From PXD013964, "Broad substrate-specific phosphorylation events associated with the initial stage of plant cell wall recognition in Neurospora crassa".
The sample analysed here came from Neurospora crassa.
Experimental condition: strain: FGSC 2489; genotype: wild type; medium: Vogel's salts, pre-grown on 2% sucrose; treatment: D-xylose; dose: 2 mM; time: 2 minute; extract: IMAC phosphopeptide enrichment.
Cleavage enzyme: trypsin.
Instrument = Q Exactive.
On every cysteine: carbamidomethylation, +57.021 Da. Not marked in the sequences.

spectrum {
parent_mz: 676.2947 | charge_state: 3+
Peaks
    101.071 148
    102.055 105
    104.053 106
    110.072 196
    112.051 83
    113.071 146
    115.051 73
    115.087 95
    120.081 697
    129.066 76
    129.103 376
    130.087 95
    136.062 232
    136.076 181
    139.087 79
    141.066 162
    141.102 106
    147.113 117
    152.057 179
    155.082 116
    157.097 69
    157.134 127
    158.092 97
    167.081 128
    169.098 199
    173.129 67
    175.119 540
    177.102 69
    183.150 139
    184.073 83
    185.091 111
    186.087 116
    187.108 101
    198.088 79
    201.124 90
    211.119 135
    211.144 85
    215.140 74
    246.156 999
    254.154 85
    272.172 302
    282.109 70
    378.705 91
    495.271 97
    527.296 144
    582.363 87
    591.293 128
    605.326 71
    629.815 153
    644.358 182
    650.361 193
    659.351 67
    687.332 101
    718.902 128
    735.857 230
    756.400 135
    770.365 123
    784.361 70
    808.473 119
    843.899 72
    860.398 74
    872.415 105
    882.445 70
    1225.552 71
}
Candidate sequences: {"GGAGFS[Phospho]PDLERGPDVMDAR": "confident, 99%"}
PTMs: phosphorylation on S6; Calculated monoisotopic mass: 2025.8616 Da; Cleavages seen: 9 of 18; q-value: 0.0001; Protein: Ras modification protein ERF4 (NCU00126, Q7RYK3); Measured neutral mass: 2025.862 Da; Residues whose order the peaks leave open: G4-S6, L9-R11, G12-D14, V15-D17
What each peak is: 246.16 -> y2, 120.08 -> imm F, 175.12 -> y1, 735.86 -> y13++, 629.82 -> y11++, 591.29 -> y5, 770.37 -> y14-H3PO4++, 186.09 -> b3, 104.05 -> imm M, 102.06 -> imm E, 872.42 -> y16-H3PO4++, 687.33 -> y12++, 158.09 -> a3, 860.40 -> y8, 115.05 -> b2, 843.90 -> y15-H3PO4++, 784.36 -> b9-H3PO4